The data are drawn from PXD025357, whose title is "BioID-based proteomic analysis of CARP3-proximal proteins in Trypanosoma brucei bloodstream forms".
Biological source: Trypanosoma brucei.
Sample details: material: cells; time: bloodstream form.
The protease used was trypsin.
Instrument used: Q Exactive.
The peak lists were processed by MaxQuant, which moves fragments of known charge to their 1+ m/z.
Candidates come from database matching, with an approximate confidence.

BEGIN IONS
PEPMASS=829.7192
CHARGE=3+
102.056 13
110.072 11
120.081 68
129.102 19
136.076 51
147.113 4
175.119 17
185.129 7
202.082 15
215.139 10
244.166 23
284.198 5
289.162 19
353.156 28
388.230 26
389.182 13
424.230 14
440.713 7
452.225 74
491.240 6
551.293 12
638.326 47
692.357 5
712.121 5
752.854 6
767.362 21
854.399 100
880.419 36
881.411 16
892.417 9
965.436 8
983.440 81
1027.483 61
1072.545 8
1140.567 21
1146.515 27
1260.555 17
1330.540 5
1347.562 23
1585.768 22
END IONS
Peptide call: SAGHVPTTEFLSNYESESYVNR
Confidence in the match: confident, 99%
Modifications: none; Elemental formula: C108H159N29O39; Calculated monoisotopic mass: 2486.1350 Da; Precursor error: +0.3 ppm; Intensity explained: 82%; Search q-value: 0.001; From protein: Acetyl-CoA carboxylase, putative (Tb08.10K10.720, Q57YR7); Location: 567-588; Species: Trypanosoma brucei; Neutral mass: 2486.136 Da; Peptide ends: one end was not made by the enzyme; Order not fixed by the main ion series: S1-H4, P6-E9
Matched peaks:
Imm-E: 102.056
Imm-H: 110.072
Imm-F: 120.081
Imm-Y: 136.076
y1: 175.119
int SN: 202.082
y2: 289.162
b4: 353.156
y3: 388.230
a5: 424.230
b9++: 440.713
b5: 452.225
y4: 551.293
y5: 638.326
b14++: 752.854
y6: 767.362
y7: 854.399
b9: 880.419
y8-H2O: 965.436
y8: 983.440
b10: 1027.483
b11: 1140.567
y9: 1146.515
y10: 1260.555
y11-NH3: 1330.540